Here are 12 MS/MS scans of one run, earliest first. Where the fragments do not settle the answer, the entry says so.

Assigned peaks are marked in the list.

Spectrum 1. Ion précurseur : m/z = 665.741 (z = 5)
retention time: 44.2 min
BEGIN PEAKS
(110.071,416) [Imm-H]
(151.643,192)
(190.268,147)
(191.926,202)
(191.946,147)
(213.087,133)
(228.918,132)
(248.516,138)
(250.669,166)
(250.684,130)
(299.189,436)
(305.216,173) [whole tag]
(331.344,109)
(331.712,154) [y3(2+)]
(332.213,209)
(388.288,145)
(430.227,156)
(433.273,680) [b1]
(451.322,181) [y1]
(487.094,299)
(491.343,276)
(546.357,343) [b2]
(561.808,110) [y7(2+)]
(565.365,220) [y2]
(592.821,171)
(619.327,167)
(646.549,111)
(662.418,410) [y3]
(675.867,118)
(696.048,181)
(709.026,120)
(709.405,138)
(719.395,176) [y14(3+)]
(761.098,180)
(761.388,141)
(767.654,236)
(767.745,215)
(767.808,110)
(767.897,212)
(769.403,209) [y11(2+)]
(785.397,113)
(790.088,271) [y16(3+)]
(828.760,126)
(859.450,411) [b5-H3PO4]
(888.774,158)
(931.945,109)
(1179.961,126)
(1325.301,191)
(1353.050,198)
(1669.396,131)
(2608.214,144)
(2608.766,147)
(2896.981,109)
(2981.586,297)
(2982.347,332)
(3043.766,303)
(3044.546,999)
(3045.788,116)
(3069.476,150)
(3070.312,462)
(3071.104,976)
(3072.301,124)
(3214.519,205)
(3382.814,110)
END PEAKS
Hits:
  (tmtpro)-QIES(ph)DPDADK(tmtpro)STLNHADHPNK(tmtpro) (prob. 0.90)
Chemical formula: C120[13C]21H226N33[15N]6O50P
Share of listed intensity explained: 26%
From protein: EH domain-binding protein 1 (Ehbp1, Q69ZW3)
Position in protein: 787-807

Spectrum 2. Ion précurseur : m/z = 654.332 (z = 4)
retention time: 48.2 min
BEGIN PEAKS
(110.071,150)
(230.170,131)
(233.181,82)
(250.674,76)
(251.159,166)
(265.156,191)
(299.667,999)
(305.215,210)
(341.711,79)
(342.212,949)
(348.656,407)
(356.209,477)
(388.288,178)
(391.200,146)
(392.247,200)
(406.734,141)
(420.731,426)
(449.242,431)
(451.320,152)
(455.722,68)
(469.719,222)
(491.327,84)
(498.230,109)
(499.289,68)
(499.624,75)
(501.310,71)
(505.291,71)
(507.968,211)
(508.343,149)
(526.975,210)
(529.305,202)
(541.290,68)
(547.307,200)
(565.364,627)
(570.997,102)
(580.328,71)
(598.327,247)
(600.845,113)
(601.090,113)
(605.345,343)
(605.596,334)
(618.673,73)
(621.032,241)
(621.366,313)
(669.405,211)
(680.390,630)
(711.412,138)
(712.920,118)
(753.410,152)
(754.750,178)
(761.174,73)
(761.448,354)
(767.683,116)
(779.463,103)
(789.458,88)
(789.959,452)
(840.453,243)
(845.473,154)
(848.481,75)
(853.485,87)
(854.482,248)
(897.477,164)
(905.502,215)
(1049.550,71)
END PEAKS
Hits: unidentified

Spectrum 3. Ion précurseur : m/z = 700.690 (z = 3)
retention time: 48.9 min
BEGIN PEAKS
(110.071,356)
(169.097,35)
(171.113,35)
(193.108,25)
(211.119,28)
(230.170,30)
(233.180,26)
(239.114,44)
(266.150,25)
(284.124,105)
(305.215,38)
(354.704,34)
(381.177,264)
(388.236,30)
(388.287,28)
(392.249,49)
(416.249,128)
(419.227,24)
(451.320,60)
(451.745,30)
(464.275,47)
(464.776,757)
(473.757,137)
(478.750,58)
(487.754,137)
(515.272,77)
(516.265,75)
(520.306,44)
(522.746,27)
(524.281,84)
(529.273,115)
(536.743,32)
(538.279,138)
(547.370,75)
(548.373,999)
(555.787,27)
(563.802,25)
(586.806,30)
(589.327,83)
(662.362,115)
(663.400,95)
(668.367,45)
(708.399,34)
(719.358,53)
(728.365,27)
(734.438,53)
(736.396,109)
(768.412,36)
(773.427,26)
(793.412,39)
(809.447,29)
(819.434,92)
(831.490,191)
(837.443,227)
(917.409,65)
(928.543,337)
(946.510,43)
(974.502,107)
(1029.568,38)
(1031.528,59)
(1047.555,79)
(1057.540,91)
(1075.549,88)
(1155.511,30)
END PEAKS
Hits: unidentified

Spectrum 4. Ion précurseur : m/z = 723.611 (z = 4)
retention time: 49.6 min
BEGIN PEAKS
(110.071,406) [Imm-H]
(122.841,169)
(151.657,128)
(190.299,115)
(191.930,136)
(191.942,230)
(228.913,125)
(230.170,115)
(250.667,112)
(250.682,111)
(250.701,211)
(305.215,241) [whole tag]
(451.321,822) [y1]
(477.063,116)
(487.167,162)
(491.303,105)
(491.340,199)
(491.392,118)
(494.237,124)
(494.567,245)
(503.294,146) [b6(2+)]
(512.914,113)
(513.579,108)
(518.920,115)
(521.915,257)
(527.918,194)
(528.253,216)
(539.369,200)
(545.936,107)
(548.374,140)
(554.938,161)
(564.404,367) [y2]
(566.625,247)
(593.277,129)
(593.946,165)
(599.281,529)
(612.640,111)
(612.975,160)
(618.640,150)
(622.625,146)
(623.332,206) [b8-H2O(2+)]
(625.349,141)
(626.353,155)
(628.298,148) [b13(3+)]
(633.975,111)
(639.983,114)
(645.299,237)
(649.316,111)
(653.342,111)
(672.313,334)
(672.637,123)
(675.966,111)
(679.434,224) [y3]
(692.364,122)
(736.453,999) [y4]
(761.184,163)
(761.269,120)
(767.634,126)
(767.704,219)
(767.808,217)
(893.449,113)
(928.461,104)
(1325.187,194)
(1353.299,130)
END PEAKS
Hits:
  (tmtpro)-RRVSSDEEHTVDS(ph)C(cam)IGDIK(tmtpro) (prob. 0.30)
  (tmtpro)-RRVSS(ph)DEEHTVDSC(cam)IGDIK(tmtpro) (prob. 0.25)
  (tmtpro)-RRVSSDEEHT(ph)VDSC(cam)IGDIK(tmtpro) (prob. 0.20)
  (tmtpro)-RRVS(ph)SDEEHTVDSC(cam)IGDIK(tmtpro) (prob. 0.15)
The site of the modification is ambiguous.
From protein: Ubiquitin carboxyl-terminal hydrolase 34 (Usp34, Q6ZQ93)
Position in protein: 3392-3410

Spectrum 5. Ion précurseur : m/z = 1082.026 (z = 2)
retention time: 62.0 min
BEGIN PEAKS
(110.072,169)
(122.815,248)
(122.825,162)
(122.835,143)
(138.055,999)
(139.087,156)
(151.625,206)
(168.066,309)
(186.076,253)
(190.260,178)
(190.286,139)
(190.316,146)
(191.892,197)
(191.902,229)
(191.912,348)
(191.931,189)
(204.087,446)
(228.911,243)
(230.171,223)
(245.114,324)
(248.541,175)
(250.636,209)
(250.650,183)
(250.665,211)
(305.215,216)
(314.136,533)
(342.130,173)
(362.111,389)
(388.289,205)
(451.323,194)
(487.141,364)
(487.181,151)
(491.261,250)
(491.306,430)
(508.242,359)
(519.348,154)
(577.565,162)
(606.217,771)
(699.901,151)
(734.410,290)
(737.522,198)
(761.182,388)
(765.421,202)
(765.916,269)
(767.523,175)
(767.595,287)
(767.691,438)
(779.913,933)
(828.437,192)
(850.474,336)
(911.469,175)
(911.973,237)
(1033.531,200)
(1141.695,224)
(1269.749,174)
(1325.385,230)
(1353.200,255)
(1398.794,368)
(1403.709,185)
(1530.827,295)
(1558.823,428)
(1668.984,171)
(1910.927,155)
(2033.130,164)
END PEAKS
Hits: none found

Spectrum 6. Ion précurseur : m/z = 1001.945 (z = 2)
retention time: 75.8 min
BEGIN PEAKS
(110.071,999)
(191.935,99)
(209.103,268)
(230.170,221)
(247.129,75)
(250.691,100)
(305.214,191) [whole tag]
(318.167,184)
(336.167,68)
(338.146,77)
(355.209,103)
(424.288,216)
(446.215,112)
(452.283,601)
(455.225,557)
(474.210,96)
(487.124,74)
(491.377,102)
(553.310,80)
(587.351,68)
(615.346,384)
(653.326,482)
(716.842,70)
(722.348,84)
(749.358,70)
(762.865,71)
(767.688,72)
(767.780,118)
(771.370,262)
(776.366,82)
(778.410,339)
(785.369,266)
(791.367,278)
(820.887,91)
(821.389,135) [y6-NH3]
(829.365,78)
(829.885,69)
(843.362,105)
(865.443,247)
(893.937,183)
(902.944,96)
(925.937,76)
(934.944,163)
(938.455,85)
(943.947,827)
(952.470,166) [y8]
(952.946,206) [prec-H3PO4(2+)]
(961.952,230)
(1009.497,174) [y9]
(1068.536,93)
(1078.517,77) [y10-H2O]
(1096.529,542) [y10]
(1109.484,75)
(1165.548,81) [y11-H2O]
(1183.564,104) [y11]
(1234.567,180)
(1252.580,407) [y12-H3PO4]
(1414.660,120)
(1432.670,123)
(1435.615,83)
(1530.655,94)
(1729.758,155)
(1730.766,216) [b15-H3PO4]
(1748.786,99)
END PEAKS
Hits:
  (tmtpro)-SSSSS(ph)SSGGGLLPY(ph)PR (prob. 0.10)
  (tmtpro)-S(ph)SSSSSSGGGLLPY(ph)PR (prob. 0.10)
  (tmtpro)-SSS(ph)SSSSGGGLLPY(ph)PR (prob. 0.10)
  (tmtpro)-SS(ph)SSSSSGGGLLPY(ph)PR (prob. 0.10)
The site of the modification is ambiguous.

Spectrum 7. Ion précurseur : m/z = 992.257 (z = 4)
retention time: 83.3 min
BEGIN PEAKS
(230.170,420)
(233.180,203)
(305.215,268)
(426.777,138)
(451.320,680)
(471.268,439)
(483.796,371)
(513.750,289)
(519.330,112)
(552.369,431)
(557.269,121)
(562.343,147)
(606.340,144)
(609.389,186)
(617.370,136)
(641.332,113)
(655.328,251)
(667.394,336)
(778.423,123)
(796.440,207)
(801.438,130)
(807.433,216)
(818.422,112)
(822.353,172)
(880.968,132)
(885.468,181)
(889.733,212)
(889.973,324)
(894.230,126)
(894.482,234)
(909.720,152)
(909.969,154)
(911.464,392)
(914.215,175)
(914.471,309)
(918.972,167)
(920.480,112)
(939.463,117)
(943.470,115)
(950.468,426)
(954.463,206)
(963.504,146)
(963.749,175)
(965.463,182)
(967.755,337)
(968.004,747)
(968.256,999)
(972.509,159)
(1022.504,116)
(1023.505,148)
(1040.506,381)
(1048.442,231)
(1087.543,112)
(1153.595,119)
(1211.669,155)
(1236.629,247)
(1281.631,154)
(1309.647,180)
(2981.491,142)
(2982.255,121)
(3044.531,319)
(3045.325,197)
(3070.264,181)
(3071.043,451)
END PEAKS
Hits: unidentified

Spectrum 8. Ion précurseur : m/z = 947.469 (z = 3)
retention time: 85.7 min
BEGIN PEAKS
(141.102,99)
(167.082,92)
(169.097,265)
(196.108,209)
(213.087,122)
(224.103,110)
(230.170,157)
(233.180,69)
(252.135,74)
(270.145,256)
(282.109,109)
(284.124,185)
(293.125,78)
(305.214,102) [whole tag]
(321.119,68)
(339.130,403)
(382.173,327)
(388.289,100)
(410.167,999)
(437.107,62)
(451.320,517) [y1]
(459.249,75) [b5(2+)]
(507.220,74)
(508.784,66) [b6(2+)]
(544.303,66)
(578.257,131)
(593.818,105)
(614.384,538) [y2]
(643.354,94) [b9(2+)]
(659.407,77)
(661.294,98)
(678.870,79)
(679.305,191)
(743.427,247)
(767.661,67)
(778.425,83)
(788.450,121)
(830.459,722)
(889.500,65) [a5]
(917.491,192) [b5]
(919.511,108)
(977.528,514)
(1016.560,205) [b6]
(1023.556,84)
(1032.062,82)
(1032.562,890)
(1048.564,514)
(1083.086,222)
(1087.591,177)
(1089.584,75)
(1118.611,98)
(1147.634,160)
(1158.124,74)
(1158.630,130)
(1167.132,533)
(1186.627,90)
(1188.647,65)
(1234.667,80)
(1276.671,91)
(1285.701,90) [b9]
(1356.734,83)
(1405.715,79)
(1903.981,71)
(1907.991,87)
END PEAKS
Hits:
  (tmtpro)-RGFDHVPTATGNNHS(ph)HNYK(tmtpro) (prob. 0.40)
  (tmtpro)-RGFDHVPTAT(ph)GNNHSHNYK(tmtpro) (prob. 0.40)
The site of the modification is ambiguous.

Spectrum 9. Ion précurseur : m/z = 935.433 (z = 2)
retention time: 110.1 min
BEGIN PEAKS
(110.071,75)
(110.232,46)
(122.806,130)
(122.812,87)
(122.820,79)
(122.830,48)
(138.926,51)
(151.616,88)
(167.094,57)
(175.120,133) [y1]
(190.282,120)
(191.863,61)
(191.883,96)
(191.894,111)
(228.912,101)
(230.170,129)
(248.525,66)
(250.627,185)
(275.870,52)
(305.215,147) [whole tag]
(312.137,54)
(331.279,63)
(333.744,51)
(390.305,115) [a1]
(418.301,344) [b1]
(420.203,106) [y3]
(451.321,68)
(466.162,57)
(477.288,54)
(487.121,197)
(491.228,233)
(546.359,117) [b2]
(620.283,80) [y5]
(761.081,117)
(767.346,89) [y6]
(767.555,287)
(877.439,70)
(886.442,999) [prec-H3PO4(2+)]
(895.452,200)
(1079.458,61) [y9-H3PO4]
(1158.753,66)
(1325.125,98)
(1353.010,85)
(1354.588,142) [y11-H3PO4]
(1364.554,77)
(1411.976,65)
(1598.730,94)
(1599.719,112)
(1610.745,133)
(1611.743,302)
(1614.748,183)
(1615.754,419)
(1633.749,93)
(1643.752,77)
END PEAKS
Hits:
  (tmtpro)-IQFNES(ph)FAEMNR (prob. 0.95)
Chemical formula: C72[13C]7H122N19[15N]2O27PS
Share of listed intensity explained: 33%
From protein: Cytochrome c oxidase subunit 4 isoform 1, mitochondrial (Cox4i1, P19783)
Position in protein: 84-95

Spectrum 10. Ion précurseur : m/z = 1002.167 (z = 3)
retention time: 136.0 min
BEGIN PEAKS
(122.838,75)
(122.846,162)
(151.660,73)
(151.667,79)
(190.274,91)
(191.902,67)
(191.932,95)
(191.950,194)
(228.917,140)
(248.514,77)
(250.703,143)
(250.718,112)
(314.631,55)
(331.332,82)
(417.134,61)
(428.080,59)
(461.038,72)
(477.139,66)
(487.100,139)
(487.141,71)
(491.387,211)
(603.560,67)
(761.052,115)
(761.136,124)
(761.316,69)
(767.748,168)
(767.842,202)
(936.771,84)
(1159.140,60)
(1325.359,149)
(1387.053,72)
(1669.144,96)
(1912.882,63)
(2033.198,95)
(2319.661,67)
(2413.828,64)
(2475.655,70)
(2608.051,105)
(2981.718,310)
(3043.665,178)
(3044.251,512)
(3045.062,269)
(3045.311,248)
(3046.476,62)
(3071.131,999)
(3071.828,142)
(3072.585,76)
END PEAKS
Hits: none found

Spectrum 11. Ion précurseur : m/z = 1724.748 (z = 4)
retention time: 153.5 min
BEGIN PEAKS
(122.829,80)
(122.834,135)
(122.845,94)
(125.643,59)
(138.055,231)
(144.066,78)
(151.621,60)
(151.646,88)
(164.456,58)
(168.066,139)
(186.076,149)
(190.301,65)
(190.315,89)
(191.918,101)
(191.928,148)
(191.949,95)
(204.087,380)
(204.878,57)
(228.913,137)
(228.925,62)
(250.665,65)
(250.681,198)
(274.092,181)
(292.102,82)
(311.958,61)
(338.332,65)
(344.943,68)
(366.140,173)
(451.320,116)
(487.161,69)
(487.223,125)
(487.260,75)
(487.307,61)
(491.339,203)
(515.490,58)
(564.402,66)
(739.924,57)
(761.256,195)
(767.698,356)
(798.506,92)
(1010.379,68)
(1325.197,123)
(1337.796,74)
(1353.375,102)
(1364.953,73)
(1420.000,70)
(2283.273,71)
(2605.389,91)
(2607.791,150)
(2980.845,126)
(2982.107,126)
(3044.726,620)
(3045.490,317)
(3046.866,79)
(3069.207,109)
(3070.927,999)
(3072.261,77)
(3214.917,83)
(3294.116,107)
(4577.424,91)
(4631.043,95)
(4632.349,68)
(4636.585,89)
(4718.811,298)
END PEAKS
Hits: none found

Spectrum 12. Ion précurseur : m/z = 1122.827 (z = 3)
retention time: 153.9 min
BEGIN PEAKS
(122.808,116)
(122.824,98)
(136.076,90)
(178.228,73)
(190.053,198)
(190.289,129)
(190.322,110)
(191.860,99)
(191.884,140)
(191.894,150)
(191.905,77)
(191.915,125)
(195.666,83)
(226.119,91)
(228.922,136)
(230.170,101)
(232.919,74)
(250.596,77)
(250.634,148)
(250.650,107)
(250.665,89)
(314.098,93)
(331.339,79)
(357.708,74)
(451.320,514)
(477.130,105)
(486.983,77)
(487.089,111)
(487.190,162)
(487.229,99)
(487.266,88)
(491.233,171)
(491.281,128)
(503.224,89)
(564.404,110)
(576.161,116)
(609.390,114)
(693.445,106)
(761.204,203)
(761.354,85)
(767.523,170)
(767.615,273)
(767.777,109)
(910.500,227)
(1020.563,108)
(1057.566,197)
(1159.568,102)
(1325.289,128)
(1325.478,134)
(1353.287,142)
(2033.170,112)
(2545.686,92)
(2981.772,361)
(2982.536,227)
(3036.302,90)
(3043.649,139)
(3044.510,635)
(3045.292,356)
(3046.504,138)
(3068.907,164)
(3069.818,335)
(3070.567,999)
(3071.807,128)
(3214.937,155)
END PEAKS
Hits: no reliable match

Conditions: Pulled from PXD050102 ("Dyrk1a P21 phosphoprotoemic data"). organism=Mus musculus. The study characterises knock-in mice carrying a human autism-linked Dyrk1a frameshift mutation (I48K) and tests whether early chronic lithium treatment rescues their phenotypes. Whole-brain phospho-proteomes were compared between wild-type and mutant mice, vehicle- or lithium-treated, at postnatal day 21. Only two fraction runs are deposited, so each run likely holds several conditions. Whole brains snap-frozen, trypsin-digested, fractionated by solid-phase extraction; phosphopeptides enriched by site-specific antibody immunoaffinity (protein A beads); LC-MS/MS on Orbitrap Fusion. Sample conditions: material: whole brain; time: postnatal day 21; extract: phosphopeptide immunoaffinity enrichment. The digestion used trypsin. Acquisition: HCD on Orbitrap Fusion.